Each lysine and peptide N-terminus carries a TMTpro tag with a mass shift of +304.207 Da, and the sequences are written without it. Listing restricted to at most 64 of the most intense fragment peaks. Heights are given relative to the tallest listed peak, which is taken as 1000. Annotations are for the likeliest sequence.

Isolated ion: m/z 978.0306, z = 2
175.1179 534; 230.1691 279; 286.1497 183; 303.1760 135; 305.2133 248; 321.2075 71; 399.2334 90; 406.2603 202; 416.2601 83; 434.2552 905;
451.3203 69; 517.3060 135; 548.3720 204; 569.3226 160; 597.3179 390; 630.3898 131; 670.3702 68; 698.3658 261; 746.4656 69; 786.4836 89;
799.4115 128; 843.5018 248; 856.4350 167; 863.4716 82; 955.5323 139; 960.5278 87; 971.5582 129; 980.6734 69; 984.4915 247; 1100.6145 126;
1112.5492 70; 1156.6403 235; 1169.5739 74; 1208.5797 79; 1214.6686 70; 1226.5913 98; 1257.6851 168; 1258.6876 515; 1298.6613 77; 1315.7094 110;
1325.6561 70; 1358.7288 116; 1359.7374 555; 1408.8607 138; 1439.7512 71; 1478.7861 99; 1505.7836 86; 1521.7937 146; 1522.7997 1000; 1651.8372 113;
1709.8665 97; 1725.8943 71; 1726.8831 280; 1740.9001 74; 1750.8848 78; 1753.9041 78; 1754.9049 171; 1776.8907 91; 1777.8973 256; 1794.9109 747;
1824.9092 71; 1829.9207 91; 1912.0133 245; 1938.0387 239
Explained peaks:
b1	434.26
y1	175.12
b2	597.32
b3	698.37
y8	843.50
whole tag	305.21
b6	984.49
y11	1156.64
a1	406.26
y2-17	286.15
y12	1257.69
b5	856.44
a2	569.32
y14	1521.79
y4	517.31
y2	303.18
y5	630.39
y9	971.56
b4	799.41
y13	1358.73
b9	1226.59
y3-17	399.23
y7	786.48
y3	416.26
b9-18	1208.58
b8	1169.57
b10	1325.66
b7	1112.55
a3	670.37
Possible peptides:
  EYTTGQQGGVLTLQR: 99%
Modifications: only the fixed ones | Elemental formula: C78[13C]7H140N22[15N]2O28 | Calculated monoisotopic mass: 1954.0444 Da | Mass error: +1.1 ppm | Matched intensity: 46% | Backbone bonds with an ion: 14 of 14 | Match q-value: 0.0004 | Source protein: Meprin A subunit beta (Mep1b, Q61847) | Position in protein: 362-376 | Residues the ladder does not order: none

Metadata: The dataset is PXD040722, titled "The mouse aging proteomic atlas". Sample organism: Mus musculus. Sample details: strain: C57BL/6J; genotype: wild type; mixed in run: ages 6, 15, 24 and 30 months. The digesting enzyme was trypsin. Data acquired on Orbitrap Fusion Lumos.